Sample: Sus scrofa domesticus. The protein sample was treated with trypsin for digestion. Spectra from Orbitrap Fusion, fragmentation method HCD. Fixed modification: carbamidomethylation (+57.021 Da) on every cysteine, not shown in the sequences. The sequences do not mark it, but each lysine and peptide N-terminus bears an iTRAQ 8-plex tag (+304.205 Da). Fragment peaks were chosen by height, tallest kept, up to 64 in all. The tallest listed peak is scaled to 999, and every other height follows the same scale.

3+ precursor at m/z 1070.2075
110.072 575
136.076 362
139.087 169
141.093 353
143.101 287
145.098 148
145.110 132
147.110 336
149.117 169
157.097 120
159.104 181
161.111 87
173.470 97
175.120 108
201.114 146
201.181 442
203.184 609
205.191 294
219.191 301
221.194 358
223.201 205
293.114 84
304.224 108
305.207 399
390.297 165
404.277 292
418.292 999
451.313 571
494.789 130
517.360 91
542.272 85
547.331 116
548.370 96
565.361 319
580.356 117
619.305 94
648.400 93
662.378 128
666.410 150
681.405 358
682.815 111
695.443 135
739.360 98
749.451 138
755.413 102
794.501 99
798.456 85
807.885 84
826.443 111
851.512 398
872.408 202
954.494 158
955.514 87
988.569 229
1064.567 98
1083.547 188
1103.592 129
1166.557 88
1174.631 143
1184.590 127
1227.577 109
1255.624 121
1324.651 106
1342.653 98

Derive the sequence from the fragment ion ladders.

Precursor at m/z 1070.2075 and 3+, hence neutral mass 3207.601 Da.

y fragments, read from the C-terminus, starting with one water and one proton (19.018):
y1 451.313: +432.295 = K(+304.21)
y2 580.356: +129.043 = E
y3 681.405: +101.049 = T
y4 794.501: +113.096 = L/I
y5 851.512: +57.011 = G
y6 988.569: +137.057 = H
y7 1103.592: +115.023 = D
y8 1174.631: +71.039 = A
End of the y ladder to MH+: 2033.98 = a stretch of undetermined residues

b series from the N-terminal end, starting value H+ (1.007):
b1 418.292: +417.285 = L/I with the terminal +304.21
b2 565.361: +147.069 = F
b3 666.410: +101.049 = T
b4 826.443: +160.033 = C(+57.02)
b5 954.494: +128.051 = Q
b6 1083.547: +129.053 = E
b7 1184.590: +101.043 = T
b8 1255.624: +71.034 = A
b9 1342.653: +87.029 = S

Across the two ladders, b 1342.653 to the complement of y 1174.631: 692.33 = a stretch of undetermined residues

Sequence with mass gaps: LFTCQETAS[692.33]ADHGLTEK. L = Leu or Ile.

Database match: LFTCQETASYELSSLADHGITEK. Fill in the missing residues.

- YELSSL: calculated 692.338, observed 692.33
Its calculated mass is 3207.622 Da, and the precursor gives 3207.601.

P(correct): 0.99
Peak assignments:
| m/z | ion |
|---|---|
| 110.072 | immonium H |
| 136.076 | immonium Y |
| 293.114 | internal-YE |
| 390.297 | a1 |
| 418.292 | b1 |
| 451.313 | y1 |
| 494.789 | y6++ |
| 565.361 | b2 |
| 580.356 | y2 |
| 648.400 | b3-H2O |
| 666.410 | b3 |
| 681.405 | y3 |
| 794.501 | y4 |
| 826.443 | b4 |
| 851.512 | y5 |
| 954.494 | b5 |
| 988.569 | y6 |
| 1083.547 | b6 |
| 1103.592 | y7 |
| 1174.631 | y8 |
| 1184.590 | b7 |
| 1255.624 | b8 |
| 1324.651 | b9-H2O |
| 1342.653 | b9 |